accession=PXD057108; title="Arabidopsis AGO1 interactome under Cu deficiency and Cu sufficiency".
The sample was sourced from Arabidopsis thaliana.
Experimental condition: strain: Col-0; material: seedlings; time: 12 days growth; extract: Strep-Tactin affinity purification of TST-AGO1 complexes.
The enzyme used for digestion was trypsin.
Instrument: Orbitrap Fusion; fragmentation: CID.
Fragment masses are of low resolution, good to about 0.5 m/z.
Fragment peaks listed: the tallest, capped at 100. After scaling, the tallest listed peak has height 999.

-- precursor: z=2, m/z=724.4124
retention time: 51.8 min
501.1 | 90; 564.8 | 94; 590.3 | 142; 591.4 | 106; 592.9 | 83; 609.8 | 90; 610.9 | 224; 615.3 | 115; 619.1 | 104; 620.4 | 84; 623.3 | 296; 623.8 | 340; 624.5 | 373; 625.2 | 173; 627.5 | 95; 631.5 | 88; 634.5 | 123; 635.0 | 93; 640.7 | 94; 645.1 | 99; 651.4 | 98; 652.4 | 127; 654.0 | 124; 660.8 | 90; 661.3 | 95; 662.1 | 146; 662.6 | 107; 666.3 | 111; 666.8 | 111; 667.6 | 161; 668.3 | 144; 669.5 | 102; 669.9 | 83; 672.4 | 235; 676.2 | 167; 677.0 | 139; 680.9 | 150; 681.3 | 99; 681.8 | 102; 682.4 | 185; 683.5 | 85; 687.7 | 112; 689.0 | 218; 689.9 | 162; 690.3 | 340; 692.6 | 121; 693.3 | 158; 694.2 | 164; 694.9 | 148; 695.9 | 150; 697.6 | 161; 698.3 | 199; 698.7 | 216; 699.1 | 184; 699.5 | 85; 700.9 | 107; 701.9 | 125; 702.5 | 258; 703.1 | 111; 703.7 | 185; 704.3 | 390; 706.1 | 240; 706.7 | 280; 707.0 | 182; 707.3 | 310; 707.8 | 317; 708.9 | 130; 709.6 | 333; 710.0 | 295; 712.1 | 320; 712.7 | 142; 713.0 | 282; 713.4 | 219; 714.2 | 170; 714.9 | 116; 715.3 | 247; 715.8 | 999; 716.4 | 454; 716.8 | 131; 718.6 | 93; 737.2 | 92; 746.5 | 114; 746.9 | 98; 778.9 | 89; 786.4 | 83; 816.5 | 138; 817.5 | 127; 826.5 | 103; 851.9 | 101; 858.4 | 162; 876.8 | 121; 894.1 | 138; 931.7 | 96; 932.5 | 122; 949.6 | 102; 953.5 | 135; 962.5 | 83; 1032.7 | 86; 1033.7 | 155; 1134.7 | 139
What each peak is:
* 669.5 = y6
* 816.5 = y7 +F
* 931.7 = y8 +D
* 1032.7 = y9 +T
* 623.8 = y11^2 +LT
* 858.4 = b8-18
* 715.8 = prec-18^2
* 716.4 = prec-17^2
First choice: NSLTTDFPAKLLK, strong, 90%
Modified residues: none
Chemical formula: C66H110N16O20
Precursor mass error: +1.4 ppm
Intensity explained: 14%
Observed mass: 1446.810 Da